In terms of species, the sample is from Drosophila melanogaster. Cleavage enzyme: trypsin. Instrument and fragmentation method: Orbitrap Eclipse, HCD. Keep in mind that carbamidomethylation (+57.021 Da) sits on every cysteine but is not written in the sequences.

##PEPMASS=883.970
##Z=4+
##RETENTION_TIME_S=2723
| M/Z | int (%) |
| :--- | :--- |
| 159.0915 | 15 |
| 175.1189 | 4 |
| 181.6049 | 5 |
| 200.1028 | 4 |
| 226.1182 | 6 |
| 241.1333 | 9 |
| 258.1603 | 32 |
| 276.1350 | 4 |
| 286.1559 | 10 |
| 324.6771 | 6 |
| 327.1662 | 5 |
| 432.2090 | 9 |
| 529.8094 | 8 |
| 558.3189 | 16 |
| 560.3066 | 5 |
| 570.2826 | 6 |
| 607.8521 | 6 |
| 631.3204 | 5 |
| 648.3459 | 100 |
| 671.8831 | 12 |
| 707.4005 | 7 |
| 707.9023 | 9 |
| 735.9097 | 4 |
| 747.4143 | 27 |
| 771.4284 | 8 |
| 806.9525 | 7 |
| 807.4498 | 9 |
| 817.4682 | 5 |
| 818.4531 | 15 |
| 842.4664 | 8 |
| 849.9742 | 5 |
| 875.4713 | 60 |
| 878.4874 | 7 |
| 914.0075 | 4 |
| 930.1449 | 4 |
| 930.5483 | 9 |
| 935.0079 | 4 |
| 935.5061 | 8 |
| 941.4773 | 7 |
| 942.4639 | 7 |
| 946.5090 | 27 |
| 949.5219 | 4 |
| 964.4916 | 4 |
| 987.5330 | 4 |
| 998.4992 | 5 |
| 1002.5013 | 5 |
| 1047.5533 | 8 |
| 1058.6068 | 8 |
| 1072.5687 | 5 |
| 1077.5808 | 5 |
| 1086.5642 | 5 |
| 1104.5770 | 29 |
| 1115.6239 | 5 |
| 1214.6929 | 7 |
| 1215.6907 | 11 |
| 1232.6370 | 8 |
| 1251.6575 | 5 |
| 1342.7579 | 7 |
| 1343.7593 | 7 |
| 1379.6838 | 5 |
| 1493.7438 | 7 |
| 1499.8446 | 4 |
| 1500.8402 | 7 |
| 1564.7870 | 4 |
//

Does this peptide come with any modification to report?
Negative.

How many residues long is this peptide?
Residue count: 36.

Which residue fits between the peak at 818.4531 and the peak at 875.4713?
Peak-to-peak difference 57.0182; matches glycine (G), residue mass 57.0215.

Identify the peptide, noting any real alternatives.
WVPQVRPPAAIQGVQAGAAAAGGFQGTAGAVPTQFR
Probability correct: 99%

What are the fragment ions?
175.1189 (y1), 648.3459 (y5), 324.6771 (y5++), 747.4143 (y6), 818.4531 (y7), 875.4713 (y8), 946.5090 (y9), 1047.5533 (y10), 1104.5770 (y11), 1232.6370 (y12), 1493.7438 (y15), 1564.7870 (y16), 286.1559 (b2), 1215.6907 (b11), 1343.7593 (b12), 1499.8446 (b14), 849.9742 (b16++), 878.4874 (b17++), 914.0075 (b18++), 949.5219 (b19++), 1077.5808 (b23++), 631.3204 (y5-NH3), 1086.5642 (y11-H2O), 258.1603 (a2), 200.1028 (internal QA), 226.1182 (internal PQ), 276.1350 (internal FQ), 327.1662 (internal PTQ), 159.0915 (Imm-W), 1500.8402 (b14 13C)

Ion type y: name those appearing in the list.
y1, y5, y6, y7, y8, y9, y10, y11, y12, y15 and y16.

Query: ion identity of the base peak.
m/z 648.3459 is identified as y5, representing the last 5 residues (PTQFR), charge 1+.

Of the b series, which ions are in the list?
b2, b11, b12, b14, b16, b17, b18, b19 and b23.

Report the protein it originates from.
Polyadenylate-binding protein (pAbp, P21187), residues 426 to 461.